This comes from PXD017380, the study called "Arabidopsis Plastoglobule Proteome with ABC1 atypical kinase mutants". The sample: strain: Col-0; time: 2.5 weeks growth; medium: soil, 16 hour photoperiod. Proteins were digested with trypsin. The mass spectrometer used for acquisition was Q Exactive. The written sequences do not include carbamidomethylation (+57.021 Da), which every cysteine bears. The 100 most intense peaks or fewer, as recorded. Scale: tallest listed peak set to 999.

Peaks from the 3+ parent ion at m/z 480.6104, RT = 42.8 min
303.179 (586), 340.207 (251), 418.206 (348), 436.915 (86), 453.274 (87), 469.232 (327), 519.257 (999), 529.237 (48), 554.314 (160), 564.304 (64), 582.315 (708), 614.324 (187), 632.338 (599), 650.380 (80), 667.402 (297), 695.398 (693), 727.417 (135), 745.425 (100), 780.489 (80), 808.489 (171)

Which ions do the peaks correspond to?
303.179: y3 +GAR
418.206: y4 +D
519.257: y5 +T
632.338: y6 +L
745.425: y7 +L
453.274: b4
582.315: b5 +E
695.398: b6 +I
808.489: b7 +L
614.324: y6-H2O
727.417: y7-H2O
564.304: b5-H2O
667.402: a6
780.489: a7
469.232: internal PELE

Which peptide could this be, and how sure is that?
LPELEILLTDGAR, probability 99%